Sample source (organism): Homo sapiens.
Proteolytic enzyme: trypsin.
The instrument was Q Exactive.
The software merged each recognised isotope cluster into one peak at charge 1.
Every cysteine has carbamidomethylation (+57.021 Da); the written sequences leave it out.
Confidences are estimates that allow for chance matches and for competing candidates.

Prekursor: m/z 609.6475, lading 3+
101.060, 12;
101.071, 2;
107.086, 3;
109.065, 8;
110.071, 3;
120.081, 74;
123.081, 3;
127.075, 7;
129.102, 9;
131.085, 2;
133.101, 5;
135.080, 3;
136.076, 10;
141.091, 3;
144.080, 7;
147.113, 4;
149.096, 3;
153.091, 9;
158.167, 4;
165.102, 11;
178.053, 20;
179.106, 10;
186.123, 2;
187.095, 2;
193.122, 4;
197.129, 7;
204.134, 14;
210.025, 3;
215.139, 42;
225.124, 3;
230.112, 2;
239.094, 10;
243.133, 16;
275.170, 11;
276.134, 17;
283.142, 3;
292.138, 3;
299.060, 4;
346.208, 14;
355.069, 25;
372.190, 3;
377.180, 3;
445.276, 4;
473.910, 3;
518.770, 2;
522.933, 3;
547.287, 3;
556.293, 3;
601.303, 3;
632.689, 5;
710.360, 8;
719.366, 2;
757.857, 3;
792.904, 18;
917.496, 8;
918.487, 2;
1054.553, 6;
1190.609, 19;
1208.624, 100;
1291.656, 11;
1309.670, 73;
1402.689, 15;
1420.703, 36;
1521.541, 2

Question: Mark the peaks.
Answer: immonium Q = 101.071, immonium H = 110.071, immonium F = 120.081, y1-H2O = 129.102, y1 = 147.113, y2-H2O = 186.123, y2 = 204.134, a2 = 215.139, b2-H2O = 225.124, int(QT) = 230.112, b2 = 243.133, y3 = 275.170, int(FQ) = 276.134, int(PGH) = 292.138, y4 = 346.208, b3-H2O = 372.190, int(FQT) = 377.180, y5 = 445.276, y10-H2O 2+ = 518.770, y11-H2O 2+ = 547.287, y11 2+ = 556.293, b5-H2O = 601.303, y14-H2O 2+ = 710.360, y14 2+ = 719.366, y15 2+ = 792.904, y9 = 917.496, y10 = 1054.553, y12-H2O = 1190.609, y12 = 1208.624, y13-H2O = 1291.656, y13 = 1309.670, y14-NH3 = 1420.703

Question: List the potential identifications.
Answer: ELFQTPGHTEELVAAGK
Estimated probability: 99%